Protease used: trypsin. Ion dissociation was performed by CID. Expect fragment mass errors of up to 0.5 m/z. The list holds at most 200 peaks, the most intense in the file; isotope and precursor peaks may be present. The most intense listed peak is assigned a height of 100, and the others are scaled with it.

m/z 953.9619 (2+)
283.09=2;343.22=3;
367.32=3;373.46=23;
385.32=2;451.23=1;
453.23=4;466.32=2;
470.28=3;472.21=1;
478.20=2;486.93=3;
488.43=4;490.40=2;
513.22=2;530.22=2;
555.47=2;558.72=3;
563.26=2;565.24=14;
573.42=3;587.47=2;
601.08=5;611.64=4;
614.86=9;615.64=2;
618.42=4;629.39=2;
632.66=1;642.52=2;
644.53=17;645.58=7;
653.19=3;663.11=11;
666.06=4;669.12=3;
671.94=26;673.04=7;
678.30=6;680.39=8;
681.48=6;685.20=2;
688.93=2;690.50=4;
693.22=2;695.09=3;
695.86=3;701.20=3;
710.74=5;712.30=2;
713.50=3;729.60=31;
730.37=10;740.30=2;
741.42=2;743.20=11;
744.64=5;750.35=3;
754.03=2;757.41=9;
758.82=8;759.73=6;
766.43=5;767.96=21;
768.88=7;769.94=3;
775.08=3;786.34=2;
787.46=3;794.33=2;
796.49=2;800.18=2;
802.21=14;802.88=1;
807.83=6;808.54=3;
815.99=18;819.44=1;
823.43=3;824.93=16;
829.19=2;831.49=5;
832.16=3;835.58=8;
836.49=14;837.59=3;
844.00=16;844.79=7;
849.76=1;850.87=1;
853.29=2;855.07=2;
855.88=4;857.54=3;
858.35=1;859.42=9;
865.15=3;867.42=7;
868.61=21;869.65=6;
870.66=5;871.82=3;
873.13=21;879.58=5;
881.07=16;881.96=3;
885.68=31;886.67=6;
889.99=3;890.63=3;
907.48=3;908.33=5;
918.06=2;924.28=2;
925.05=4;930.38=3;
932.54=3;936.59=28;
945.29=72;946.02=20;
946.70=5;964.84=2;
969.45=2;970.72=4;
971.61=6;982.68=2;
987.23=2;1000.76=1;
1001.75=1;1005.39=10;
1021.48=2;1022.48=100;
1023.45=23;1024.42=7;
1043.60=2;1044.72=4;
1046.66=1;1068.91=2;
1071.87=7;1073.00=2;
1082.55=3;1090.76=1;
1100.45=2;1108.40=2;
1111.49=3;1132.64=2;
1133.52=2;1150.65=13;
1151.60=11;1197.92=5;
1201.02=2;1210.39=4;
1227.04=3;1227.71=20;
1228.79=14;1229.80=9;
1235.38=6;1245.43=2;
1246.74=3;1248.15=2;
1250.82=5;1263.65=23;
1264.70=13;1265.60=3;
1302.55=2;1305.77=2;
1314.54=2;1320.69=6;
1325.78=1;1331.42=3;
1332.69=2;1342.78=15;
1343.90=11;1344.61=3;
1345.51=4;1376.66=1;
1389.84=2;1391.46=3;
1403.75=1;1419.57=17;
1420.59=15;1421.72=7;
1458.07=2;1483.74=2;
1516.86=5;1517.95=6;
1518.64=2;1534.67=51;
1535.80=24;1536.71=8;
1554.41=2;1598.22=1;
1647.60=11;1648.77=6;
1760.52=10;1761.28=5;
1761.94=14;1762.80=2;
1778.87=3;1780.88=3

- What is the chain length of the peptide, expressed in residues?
  The peptide has 17 residues.

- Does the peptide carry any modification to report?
  Nope.

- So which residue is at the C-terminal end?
  K = lysine.

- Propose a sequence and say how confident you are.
  YGNDDDRADQIGVDLLK
Estimated probability: 99%
Other contenders: none

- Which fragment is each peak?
  373.46 = y(3); 488.43 = y(4); 644.53 = y(6); 885.68 = y(8); 1227.71 = y(11); 1342.78 = y(12); 671.94 = y(12)^2; 729.60 = y(13)^2; 844.00 = y(15)^2; 565.24 = b(5); 680.39 = b(6); 836.49 = b(7); 907.48 = b(8); 1022.48 = b(9); 1150.65 = b(10); 1263.65 = b(11); 1320.69 = b(12); 1419.57 = b(13); 1534.67 = b(14); 767.96 = b(14)^2; 881.07 = b(16)^2; 868.61 = y(8)-NH3; 1005.39 = b(9)-NH3; 1302.55 = b(12)-H2O; 945.29 = precursor-H2O^2; 645.58 = y(6) iso1; 837.59 = b(7) iso1; 869.65 = y(8)-NH3 iso1; 886.67 = y(8) iso1; 1023.45 = b(9) iso1; 1151.60 = b(10) iso1; 1228.79 = y(11) iso1; 1264.70 = b(11) iso1; 1343.90 = y(12) iso1; 1420.59 = b(13) iso1; 1535.80 = b(14) iso1

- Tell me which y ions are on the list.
  y3, y4, y6, y8, y11, y12, y13 and y15.

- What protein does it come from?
  Formate acetyltransferase (SAMN02745229_02783, A0A1M5ZWD1, Butyrivibrio fibrisolvens), residues 574 to 590.